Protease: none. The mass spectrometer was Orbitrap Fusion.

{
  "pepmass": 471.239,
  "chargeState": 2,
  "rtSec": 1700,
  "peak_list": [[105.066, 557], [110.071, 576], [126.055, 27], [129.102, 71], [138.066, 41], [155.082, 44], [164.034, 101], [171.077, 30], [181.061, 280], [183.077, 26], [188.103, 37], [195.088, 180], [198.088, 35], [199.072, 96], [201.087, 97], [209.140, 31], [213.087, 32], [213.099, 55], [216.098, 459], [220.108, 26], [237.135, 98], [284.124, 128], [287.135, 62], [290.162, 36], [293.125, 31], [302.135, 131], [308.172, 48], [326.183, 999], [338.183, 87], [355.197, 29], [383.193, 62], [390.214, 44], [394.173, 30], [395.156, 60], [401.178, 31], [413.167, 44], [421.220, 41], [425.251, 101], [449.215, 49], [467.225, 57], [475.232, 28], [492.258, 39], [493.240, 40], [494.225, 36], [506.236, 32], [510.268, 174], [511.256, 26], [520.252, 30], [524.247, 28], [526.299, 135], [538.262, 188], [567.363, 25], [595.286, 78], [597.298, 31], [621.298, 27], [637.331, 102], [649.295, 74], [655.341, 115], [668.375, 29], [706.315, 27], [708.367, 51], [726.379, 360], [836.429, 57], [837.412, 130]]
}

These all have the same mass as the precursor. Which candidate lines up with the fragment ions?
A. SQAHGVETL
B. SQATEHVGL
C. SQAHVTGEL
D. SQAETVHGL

D. Series b and y, matched ions: 4 for A, 5 for B, 4 for C and 7 for D.

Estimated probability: 99%
Fragment annotation:
326.183,y3
425.251,y4
526.299,y5
655.341,y6
726.379,y7
216.098,b2
287.135,b3
308.172,y3-H2O
637.331,y6-H2O
708.367,y7-H2O
836.429,y8-H2O
837.412,y8-NH3
198.088,b2-H2O
199.072,b2-NH3
188.103,a2
183.077,internal-AE-H2O
195.088,internal-HG
201.087,internal-AE
209.140,internal-VH-CO
237.135,internal-VH
284.124,internal-AET-H2O
302.135,internal-AET
338.183,internal-TVH
467.225,internal-ETVH
110.071,H immonium